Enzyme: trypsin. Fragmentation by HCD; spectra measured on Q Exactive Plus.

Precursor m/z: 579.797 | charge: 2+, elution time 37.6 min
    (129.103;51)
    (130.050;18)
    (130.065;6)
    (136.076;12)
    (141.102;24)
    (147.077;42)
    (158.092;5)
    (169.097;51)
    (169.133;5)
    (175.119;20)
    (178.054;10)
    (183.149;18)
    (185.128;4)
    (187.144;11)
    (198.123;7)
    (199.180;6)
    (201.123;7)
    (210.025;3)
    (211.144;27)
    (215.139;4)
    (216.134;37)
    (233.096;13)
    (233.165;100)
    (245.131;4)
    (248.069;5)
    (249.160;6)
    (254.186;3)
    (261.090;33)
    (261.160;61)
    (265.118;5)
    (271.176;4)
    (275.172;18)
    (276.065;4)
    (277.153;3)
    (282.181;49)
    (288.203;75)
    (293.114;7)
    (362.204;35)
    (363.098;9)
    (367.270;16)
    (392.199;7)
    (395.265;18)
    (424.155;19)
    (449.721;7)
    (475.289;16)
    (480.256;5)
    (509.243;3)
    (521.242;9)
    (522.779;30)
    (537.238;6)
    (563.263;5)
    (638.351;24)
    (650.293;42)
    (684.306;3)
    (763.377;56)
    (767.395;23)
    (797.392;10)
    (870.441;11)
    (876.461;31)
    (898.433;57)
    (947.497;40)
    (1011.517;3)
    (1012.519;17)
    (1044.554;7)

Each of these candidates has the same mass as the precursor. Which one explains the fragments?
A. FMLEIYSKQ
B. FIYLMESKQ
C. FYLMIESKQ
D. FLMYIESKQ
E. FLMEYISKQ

E
b and y ions with a match: 10 for A, 9 for B, 6 for C, 11 for D and 15 for E.

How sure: 99%
Fragment matches: a2 = 233.165, b2 = 261.160, y7 = 898.433, y1 = 147.077, y3 = 362.204, y5 = 638.351, y6 = 767.395, int MEY = 424.155, y1-17 = 130.050, y2 = 275.172, b8 = 1012.519, y4 = 475.289, imm. Y = 136.076, b6 = 797.392, b4 = 521.242, y7^2 = 449.721, b3 = 392.199, int LMEY = 537.238, b5 = 684.306, y8 = 1011.517
Probably co-isolated: LPAIISC[+57.0215]DLR, charge 2, m/z 579.32; its peaks: y1 = 175.119, b2 = 211.144, b3 = 282.181, y2 = 288.203, b4 = 395.265, y4 = 563.263, y5 = 650.293, y6 = 763.377, b8 = 870.441, y7 = 876.461, y8 = 947.497, y9 = 1044.554